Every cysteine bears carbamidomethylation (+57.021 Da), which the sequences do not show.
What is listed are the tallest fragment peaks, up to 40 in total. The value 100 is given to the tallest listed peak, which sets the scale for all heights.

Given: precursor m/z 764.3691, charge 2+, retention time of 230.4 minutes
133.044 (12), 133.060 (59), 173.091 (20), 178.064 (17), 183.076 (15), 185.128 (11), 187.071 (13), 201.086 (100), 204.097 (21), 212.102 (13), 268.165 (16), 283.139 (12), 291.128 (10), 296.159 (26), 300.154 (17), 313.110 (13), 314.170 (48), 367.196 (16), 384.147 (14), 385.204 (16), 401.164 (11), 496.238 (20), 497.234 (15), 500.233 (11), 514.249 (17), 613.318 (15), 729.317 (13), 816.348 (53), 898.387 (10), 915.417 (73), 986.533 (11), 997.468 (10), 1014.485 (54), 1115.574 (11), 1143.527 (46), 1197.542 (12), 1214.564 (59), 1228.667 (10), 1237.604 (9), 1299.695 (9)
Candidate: unknown
Neutral mass: 1526.724 Da

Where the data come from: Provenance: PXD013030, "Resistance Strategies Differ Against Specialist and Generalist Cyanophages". Recorded for this sample: organism: Synechococcus; treatment: cyanophage infection. Protein digestion was performed with trypsin. Instrument and fragmentation method: Q Exactive, HCD.